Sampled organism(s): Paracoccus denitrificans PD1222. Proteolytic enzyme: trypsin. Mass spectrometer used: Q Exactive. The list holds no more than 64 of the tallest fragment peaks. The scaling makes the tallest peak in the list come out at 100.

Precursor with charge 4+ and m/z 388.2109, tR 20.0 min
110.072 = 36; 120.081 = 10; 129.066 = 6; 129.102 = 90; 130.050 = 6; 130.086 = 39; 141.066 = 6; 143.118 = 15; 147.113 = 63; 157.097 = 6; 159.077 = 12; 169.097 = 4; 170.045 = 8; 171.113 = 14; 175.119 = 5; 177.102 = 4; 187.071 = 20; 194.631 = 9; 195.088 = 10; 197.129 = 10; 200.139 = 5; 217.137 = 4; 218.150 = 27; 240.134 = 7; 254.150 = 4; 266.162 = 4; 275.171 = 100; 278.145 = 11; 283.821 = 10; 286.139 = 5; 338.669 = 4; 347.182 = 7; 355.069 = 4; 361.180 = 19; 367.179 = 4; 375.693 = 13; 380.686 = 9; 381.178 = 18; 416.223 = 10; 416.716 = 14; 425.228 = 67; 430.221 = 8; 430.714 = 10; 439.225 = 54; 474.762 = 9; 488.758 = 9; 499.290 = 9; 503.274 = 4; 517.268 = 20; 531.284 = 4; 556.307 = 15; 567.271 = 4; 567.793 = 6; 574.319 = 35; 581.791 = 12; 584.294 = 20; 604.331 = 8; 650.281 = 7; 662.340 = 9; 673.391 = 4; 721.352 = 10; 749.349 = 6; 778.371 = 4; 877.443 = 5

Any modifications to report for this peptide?
Negative.

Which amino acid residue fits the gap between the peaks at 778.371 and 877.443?
The separation is 99.072, consistent with valine (V) at residue mass 99.068.

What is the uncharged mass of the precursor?
1548.814 Da, which is the difference m/z − 1.00728 multiplied by 4.

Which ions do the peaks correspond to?
ion	m/z
y1	147.11
y2	218.15
y3	275.17
y4^2	194.63
y6	574.32
y7	673.39
b6	584.29
b7	721.35
b7^2	361.18
b8	778.37
b9	877.44
b9^2	439.23
b10^2	488.76
b11^2	517.27
b12^2	581.79
y1-H2O	129.10
y1-NH3	130.09
y2-H2O	200.14
y5-H2O	499.29
y6-H2O	556.31
y10-H2O^2	474.76
b2-NH3	169.10
b6-NH3	567.27
b8-H2O^2	380.69
b8-NH3^2	381.18
b9-H2O^2	430.22
b9-NH3^2	430.71
internal GA	129.07
internal LG-CO	143.12
internal GV	157.10
internal GE-CO	159.08
internal LG	171.11
internal GE	187.07
internal GH	195.09
internal VGE	286.14
imm(H)	110.07
imm(F)	120.08

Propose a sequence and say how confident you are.
KGFGGHHGVVGELGAK
Posterior probability: 99%

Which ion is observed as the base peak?
The peak at m/z 275.171 belongs to y3, i.e. the last 3 residues (GAK), charge 1+.

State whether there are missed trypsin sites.
Missed sites: 1, after K1.